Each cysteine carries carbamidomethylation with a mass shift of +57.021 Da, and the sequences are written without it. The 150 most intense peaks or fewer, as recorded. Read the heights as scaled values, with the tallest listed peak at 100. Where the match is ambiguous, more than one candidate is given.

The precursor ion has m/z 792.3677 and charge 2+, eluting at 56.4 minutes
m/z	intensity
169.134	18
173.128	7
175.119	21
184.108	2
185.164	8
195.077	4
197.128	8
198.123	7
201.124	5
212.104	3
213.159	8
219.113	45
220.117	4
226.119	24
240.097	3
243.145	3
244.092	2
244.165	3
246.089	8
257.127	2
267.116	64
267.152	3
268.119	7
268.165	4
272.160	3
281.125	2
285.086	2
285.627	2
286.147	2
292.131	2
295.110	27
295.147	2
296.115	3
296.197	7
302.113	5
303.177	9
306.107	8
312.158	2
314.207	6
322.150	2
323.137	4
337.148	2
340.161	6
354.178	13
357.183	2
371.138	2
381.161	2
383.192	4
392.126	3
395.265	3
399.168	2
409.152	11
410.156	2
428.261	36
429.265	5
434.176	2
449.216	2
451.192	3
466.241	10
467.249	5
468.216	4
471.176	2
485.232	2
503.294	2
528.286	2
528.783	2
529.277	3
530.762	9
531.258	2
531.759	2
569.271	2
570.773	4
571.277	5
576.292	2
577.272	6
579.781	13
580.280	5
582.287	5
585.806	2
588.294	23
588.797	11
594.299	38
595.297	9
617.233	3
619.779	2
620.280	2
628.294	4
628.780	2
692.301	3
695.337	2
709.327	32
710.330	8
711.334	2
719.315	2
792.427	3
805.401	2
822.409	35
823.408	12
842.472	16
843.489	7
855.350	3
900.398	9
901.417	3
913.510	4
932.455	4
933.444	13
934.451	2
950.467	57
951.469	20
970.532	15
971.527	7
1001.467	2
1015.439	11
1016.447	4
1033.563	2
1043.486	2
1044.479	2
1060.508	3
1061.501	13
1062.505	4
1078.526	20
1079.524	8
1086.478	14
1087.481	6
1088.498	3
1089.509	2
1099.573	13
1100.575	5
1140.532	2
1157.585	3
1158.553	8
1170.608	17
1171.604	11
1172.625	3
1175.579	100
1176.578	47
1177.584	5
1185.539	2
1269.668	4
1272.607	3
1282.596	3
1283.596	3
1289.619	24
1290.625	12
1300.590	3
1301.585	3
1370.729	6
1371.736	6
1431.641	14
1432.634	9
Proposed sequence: YMNPQQLDQYQR, probability 99%
Molecular formula: C68H102N20O22S
Precursor mass error: +0.6 ppm
Share of listed intensity explained: 62%
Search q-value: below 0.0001
Neutral mass: 1582.721 Da
Residues whose order the peaks leave open: Y1-M2
Interpreted peaks:
  175.12 y1
  303.18 y2
  466.24 y3
  594.30 y4
  709.33 y5
  822.41 y6
  950.47 y7
  1078.53 y8
  1175.58 y9
  588.29 y9++
  1289.62 y10
  295.11 b2
  409.15 b3
  286.15 y2-NH3
  449.22 y3-NH3
  576.29 y4-H2O
  577.27 y4-NH3
  692.30 y5-NH3
  932.46 y7-H2O
  933.44 y7-NH3
  1060.51 y8-H2O
  1061.50 y8-NH3
  530.76 y8-H2O++
  531.26 y8-NH3++
  1158.55 y9-NH3
  579.78 y9-NH3++
  392.13 b3-NH3
  617.23 b5-NH3
  267.12 a2
  381.16 a3
  184.11 int NP-CO
  198.12 int PQ-CO
  212.10 int NP
  226.12 int PQ
  244.09 int DQ
  246.09 int MN
  292.13 int QY
  340.16 int NPQ
  354.18 int PQQ
  468.22 int NPQQ
  485.23 int QQLD
  582.29 int PQQLD
  268.12 a2 isotope
  296.12 b2 isotope
  410.16 b3 isotope
  467.25 y3 isotope
  531.76 y8-NH3++ isotope
  580.28 y9-NH3++ isotope
  588.80 y9++ isotope
  595.30 y4 isotope
  710.33 y5 isotope
  711.33 y5 2nd isotope
  823.41 y6 isotope
  934.45 y7-NH3 isotope
  951.47 y7 isotope
  1062.51 y8-NH3 isotope
  1079.52 y8 isotope
  1176.58 y9 isotope
  1177.58 y9 2nd isotope
  1290.63 y10 isotope

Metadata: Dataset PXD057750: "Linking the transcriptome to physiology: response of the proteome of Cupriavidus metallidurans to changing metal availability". Sample source (organism): Cupriavidus metallidurans CH34. The sample was digested using trypsin. Instrument = Orbitrap Exploris 480; fragmentation = HCD.